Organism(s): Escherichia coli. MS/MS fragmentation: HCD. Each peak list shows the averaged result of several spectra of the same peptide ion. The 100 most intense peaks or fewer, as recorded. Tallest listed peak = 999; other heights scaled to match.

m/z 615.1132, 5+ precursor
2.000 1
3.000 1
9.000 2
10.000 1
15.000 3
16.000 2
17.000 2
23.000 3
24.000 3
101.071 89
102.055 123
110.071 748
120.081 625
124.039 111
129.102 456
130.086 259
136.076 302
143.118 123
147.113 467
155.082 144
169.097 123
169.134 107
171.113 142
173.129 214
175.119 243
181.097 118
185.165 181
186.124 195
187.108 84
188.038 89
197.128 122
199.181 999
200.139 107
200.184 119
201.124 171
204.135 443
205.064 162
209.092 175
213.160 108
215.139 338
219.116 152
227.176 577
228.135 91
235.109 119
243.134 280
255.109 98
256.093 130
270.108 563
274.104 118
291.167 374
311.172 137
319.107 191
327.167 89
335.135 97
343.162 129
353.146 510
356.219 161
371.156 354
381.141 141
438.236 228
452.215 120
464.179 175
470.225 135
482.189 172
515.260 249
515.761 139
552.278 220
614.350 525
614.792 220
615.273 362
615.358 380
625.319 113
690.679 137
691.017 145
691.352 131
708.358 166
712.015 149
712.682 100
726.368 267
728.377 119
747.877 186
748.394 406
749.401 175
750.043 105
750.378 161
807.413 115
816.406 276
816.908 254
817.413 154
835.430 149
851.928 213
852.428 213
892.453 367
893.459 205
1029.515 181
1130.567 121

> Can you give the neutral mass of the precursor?
3070.530 Da, from (m/z − 1.00728) × 5.

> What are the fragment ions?
147.113  y1 +K
204.135  y2 +G
291.167  y3 +S
438.236  y4 +F
552.278  y5 +N
748.394  y7 +PV
835.430  y8 +S
892.453  y9 +G
1029.515  y10 +H
515.260  y10++
1130.567  y11 +T
747.877  y15++
816.406  y16++ +H
851.928  y17++ +A
712.015  y21+++
227.176  b2 +LL
356.219  b3 +E
625.319  b6 +PGD
726.368  b7 +T
129.102  y1-H2O
130.086  y1-NH3
186.124  y2-H2O
187.108  y2-NH3
708.358  b7-H2O
199.181  a2
143.118  internal-LG-CO
155.082  internal-PG
169.134  internal-PV-CO
171.113  internal-LG
173.129  internal-TV-CO
185.165  internal-VL-CO
197.128  internal-PV
200.139  internal-NL-CO
201.124  internal-TV
205.064  internal-GM(+15.99)
213.160  internal-VL
215.139  internal-LT
228.135  internal-NL
235.109  internal-FS
243.134  internal-LE
256.093  internal-GDT-H2O
270.108  internal-PGD
274.104  internal-GDT
311.172  internal-PVN
319.107  internal-GM(+15.99)N
371.156  internal-PGDT
470.225  internal-PGDTV
102.055  imm E
110.071  imm H
120.081  imm F
200.184  a2 isotope
515.761  y10++ isotope
749.401  y7 isotope
816.908  y16++ isotope
817.413  y16++ 2nd isotope
852.428  y17++ isotope
893.459  y9 isotope

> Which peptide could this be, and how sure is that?
LLEPGDTVLGM(+15.99)NLAHGGHLTHGSPVNFSGK
Estimated probability: 99%
Alternative assignments: none found

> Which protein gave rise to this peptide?
Serine hydroxymethyltransferase (glyA, P0A825), residues 109 to 138.

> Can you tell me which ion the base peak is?
The peak at m/z 199.181 is a2: the first 2 residues (LL), charge 1+, minus CO.

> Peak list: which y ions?
y1, y2, y3, y4, y5, y7, y8, y9, y10, y11, y15, y16, y17 and y21.